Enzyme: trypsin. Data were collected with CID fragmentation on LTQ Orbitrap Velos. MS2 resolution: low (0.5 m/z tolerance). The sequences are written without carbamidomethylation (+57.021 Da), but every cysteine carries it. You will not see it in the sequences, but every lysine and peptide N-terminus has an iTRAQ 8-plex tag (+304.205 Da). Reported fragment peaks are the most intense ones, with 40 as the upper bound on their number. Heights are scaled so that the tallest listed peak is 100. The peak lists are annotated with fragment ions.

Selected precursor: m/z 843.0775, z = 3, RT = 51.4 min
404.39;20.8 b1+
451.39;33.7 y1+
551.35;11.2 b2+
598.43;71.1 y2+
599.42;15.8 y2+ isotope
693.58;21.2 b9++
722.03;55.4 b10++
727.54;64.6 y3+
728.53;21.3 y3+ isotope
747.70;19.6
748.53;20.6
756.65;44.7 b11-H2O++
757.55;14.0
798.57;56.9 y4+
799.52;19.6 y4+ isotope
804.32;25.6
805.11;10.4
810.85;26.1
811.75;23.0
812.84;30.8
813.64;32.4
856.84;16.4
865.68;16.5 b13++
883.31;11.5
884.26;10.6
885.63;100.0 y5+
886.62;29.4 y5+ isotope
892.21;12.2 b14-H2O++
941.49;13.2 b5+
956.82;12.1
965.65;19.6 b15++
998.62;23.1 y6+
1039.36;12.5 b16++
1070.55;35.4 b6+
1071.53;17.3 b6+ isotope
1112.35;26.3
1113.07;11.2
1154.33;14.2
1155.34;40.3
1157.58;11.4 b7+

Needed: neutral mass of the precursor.
It comes to 2526.211 Da, via (m/z − 1.00728) × 3.

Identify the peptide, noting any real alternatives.
VM(ox)NM(ox)EESNNGSLSAEFK
Reliability: 0.99
Alternative assignments: none

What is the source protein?
Signal transducer and activator of transcription 3 (Stat3, P52631, Rattus norvegicus), residues 393 to 409.

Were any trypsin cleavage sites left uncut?
No, none.

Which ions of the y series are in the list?
y1, y2, y3, y4, y5 and y6.

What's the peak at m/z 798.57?
The peak at m/z 798.57 belongs to y4+, i.e. the last 4 residues (AEFK), charge 1+.